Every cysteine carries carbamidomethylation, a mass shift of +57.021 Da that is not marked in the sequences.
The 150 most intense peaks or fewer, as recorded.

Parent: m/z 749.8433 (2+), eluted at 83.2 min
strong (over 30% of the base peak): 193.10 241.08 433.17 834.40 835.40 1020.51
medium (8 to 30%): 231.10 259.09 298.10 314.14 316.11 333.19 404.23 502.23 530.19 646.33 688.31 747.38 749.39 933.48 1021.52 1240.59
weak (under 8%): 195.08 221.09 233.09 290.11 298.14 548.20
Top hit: EEGYSVSTNQAWK
Probability: 99%
Modifications: none; Protein match: UspA domain-containing protein (PA1789, Q9I2V3); Measured neutral mass: 1497.672 Da; Order not fixed by the main ion series: N9-Q10, W12-K13
What each peak is: internal-GY-CO 193.10, internal-GY 221.09, a2 231.10, b2-H2O 241.08, b2 259.09, b3-H2O 298.10, internal-NQA 314.14, b3 316.11, y2 333.19, y3 404.23, b5-H2O 548.20, y5 646.33, y6 747.38, y7 834.40, y7 13C 835.40, y8 933.48, y9 1020.51, y9 13C 1021.52, y11 1240.59

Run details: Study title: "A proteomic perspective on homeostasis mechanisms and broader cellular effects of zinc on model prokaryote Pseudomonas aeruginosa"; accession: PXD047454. Sample source (organism): Pseudomonas aeruginosa PAO1. Experimental condition: material: cells; medium: M9 minimal medium; time: 16 h (mid-log phase). Proteolysis: trypsin. Data were collected on Q Exactive.